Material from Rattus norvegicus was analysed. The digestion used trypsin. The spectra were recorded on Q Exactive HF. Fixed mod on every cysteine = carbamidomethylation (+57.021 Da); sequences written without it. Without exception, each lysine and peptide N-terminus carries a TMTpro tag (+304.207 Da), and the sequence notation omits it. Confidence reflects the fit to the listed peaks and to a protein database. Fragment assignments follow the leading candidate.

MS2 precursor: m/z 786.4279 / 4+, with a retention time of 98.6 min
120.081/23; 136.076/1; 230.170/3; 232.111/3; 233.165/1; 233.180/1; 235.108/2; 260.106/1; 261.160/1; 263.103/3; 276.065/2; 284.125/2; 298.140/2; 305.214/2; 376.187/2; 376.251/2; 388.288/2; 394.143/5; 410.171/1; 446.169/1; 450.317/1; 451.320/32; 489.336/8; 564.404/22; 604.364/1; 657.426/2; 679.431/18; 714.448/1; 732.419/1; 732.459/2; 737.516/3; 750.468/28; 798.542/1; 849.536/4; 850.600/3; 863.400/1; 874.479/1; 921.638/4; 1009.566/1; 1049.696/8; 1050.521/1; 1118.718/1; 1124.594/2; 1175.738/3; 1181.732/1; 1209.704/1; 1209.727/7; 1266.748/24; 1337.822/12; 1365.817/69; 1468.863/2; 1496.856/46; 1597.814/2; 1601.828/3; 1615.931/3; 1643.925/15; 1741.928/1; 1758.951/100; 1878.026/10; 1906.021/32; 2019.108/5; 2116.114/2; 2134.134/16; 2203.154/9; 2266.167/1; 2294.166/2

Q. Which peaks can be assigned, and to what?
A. y(1) +K = 451.320 | y(2) +L = 564.404 | y(3) +D = 679.431 | y(4) +A = 750.468 | y(5) +V = 849.536 | y(6) +C = 1009.566 | y(7) +D = 1124.594 | b(1) +K = 737.516 | b(2) +L = 850.600 | b(3) +A = 921.638 | b(4) +Q = 1049.696 | b(5) +C = 1209.727 | b(6) +G = 1266.748 | b(7) +V = 1365.817 | b(8) +M = 1496.856 | b(9) +F = 1643.925 | b(10) +D = 1758.951 | b(11) +F = 1906.021 | b(12) +L = 2019.108 | b(13) +D = 2134.134 | b(14) +C = 2294.166 | y(4)-H2O = 732.459 | b(10)-NH3 = 1741.928 | b(13)-H2O = 2116.114 | a(5) = 1181.732 | a(7) = 1337.822 | a(8) = 1468.863 | a(9) = 1615.931 | a(11) = 1878.026 | a(14) = 2266.167 | internal CV-CO = 232.111 | internal FL-CO = 233.165 | internal FD-CO = 235.108 | internal CV = 260.106 | internal FL = 261.160 | internal FD = 263.103 | internal DC = 276.065 | internal DFL = 376.187 | internal MFD = 394.143 | internal FDF = 410.171 | internal DCVA = 446.169 | imm. F = 120.081 | tag ion = 305.214

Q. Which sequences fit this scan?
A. {"KLAQCGVMFDFLDCVADLK": "99%"}

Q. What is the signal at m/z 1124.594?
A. It is y(7) at m/z 1124.594: the last 7 residues (DCVADLK), charge 1+.